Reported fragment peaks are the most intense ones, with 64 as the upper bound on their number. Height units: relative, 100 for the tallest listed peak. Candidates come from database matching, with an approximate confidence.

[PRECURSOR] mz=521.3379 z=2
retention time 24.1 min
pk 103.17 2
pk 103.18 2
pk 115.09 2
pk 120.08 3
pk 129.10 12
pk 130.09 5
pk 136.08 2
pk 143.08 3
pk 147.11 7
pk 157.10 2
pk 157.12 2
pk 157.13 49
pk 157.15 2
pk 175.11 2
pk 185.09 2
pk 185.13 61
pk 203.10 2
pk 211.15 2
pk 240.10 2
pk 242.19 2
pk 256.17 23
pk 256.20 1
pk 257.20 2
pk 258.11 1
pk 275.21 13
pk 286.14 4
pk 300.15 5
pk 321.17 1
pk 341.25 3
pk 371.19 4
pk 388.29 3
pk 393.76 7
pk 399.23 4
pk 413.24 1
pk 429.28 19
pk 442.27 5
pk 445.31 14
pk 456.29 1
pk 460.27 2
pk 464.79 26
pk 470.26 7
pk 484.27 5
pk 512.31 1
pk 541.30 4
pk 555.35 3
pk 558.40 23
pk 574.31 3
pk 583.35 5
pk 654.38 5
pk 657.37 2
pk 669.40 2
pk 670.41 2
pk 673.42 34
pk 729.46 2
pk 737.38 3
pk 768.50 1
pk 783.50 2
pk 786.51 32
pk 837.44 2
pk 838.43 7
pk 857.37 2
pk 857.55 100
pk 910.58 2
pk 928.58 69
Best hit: IAALDIGIKK (0.99)
Modified residues: none; Error: +1.8 ppm; Matched intensity: 86%; Source protein: Carbamoyl phosphate synthase small chain (carA, F0RF20); Species: Cellulophaga lytica; Measured neutral mass: 1040.661 Da
Assigned peaks:
115.09 internal AA-CO
129.10 y1-H2O
130.09 y1-NH3
143.08 internal AA
147.11 y1
157.13 a2
185.13 b2
242.19 internal IK
256.17 b3
257.20 y2-H2O
275.21 y2
286.14 internal DIG
300.15 internal ALD
388.29 y3
393.76 y7(2+)
399.23 internal LDIG
413.24 internal ALDI
429.28 y8(2+)
445.31 y4
456.29 y9-NH3(2+)
464.79 y9(2+)
484.27 b5
558.40 y5
654.38 b7
673.42 y6
768.50 y7-H2O
786.51 y7
857.55 y8
910.58 y9-H2O
928.58 y9
Further peaks fit a co-eluting peptide: TTTYNWVR, 2+, precursor 520.76. Ions: b2 203.10, y3 460.27, y4 574.31, y5 737.38, y6 838.43

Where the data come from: The study's record names Cellulophaga lytica and Pseudosulfitobacter pseudonitzschiae. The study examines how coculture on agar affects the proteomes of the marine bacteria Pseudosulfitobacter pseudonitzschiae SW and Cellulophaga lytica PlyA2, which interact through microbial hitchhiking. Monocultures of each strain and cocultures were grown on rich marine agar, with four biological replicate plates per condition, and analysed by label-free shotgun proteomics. Protein digestion was performed with trypsin. Recorded with HCD fragmentation (instrument: Orbitrap Exploris 480).